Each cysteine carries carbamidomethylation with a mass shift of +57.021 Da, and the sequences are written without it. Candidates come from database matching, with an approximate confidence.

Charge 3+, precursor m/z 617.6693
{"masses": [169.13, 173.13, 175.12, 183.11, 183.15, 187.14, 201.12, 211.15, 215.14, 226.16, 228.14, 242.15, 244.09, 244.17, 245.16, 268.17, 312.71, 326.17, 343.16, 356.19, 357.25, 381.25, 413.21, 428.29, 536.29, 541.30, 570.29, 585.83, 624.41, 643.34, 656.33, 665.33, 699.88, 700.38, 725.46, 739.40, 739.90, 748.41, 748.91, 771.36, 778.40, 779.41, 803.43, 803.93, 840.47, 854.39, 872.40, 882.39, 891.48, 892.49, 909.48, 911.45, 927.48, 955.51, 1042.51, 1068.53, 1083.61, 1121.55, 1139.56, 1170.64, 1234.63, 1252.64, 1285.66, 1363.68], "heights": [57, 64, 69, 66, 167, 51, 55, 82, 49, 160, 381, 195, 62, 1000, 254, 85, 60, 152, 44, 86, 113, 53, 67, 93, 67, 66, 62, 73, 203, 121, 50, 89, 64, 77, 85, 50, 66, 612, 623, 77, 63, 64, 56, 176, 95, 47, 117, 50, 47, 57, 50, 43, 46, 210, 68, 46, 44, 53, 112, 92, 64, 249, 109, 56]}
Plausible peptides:
- GGLQPLDSKDDTPVALPK (confidence 99%)
Elemental formula: C81H135N21O28
Theoretical neutral mass: 1849.9785 Da
Bonds covered: 12 of 17
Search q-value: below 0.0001
Source protein: Amyloid beta precursor like protein 1 (APLP1, A0A6J2EXH3)
Location: 510-527
Organism: Zalophus californianus
Ion assignments:
- 183.15: internal-PL-CO
- 211.15: internal-PL
- 226.16: y(2)-H2O
- 228.14: b(3)
- 242.15: internal-LQ
- 244.17: y(2)
- 268.17: internal-PVA
- 312.71: y(6)²⁺
- 326.17: internal-PLD
- 356.19: b(4)
- 357.25: y(3)
- 381.25: internal-PVAL
- 413.21: internal-PLDS
- 428.29: y(4)
- 541.30: internal-PLDSK
- 585.83: y(11)²⁺
- 624.41: y(6)
- 643.34: y(12)²⁺
- 656.33: internal-PLDSKD
- 699.88: y(13)²⁺
- 700.38: y(13)²⁺+i
- 725.46: y(7)
- 739.40: y(14)-H2O²⁺
- 739.90: y(14)-H2O²⁺+i
- 748.41: y(14)²⁺
- 748.91: y(14)²⁺+i
- 803.43: y(15)-H2O²⁺
- 803.93: y(15)-NH3²⁺
- 955.51: y(9)
- 1083.61: y(10)
- 1170.64: y(11)
- 1285.66: y(12)

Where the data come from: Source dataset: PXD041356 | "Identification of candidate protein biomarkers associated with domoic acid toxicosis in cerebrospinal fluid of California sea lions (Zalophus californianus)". The sample was sourced from Zalophus californianus. Conditions of this sample: material: cerebrospinal fluid; setting: stranded animals in rehabilitation, collected post-mortem. Digestion of the proteins employed trypsin. Measurements were performed with Orbitrap Fusion Lumos as the instrument.